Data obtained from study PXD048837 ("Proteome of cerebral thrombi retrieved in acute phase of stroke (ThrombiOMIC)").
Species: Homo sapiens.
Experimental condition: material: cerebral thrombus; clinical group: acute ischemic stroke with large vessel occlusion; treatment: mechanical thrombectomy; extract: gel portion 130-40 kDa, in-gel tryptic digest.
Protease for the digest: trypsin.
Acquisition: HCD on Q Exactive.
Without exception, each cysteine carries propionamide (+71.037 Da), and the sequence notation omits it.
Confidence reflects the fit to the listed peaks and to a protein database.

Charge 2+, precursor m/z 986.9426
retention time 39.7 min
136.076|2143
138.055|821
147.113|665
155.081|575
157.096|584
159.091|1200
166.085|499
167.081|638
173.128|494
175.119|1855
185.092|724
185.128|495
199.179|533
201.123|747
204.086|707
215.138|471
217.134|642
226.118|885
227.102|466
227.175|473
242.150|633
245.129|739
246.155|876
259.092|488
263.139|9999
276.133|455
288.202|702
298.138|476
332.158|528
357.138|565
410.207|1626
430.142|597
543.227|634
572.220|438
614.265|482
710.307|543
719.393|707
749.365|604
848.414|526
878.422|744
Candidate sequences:
- ADSTVMGGNSAGELCVFPF (tentative)
Measured neutral mass: 1971.871 Da
Fragment matches: {"166.09": "y1", "245.13": "y2-H2O", "263.14": "y2", "357.14": "b4-H2O", "410.21": "y3"}